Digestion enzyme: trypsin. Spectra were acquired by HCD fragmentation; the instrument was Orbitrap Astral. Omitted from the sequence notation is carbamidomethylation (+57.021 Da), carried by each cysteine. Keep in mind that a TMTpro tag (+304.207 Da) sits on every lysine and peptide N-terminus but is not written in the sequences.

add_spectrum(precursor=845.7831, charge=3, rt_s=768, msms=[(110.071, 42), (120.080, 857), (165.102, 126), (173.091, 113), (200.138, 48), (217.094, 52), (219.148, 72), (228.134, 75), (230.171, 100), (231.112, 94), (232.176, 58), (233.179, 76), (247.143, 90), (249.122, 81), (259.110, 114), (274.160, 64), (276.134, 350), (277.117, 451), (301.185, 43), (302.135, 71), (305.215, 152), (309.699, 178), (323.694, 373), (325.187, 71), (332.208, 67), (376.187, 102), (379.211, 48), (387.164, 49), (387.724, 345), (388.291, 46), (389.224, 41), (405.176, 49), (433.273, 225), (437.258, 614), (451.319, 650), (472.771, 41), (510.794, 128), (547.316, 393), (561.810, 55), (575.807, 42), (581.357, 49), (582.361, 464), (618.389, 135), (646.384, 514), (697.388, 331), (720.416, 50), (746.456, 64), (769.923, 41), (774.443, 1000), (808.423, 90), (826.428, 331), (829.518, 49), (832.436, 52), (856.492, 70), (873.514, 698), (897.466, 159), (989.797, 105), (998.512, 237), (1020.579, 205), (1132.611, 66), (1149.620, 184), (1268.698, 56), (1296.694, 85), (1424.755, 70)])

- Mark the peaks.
  y1 +K (451.319); y2 +M (582.361); y3 +D (697.388); y4 +E (826.428); y5 +A (897.466); y6 +T (998.512); b1 +Q (433.273); b2 +N (547.316); b3 +V (646.384); b4 +Q (774.443); b5 +V (873.514); b6 +F (1020.579); b7 +E (1149.620); b8 +F (1296.694); b9 +Q (1424.755); y4-H2O (808.423); b5-NH3 (856.492); a3 (618.389); a8 (1268.698); internal TA (173.091); internal VQ-CO (200.138); internal VF-CO (219.148); internal VQ (228.134); internal VF (247.143); internal FE-CO (249.122); internal FE-H2O (259.110); internal FQ (276.134); internal FE (277.117); internal TAE (302.135); internal VFE (376.187); internal EFQ-H2O (387.164); internal EFQ (405.176); F immonium (120.080); tag ion (305.215)

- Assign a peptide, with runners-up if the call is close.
  QNVQVFEFQLTAEDMK
ID confidence: 0.99

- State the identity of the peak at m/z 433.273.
  The ion b1 gives the peak at m/z 433.273; it corresponds to the first residue (Q), charge 1+.

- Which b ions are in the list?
  b1, b2, b3, b4, b5, b6, b7, b8 and b9.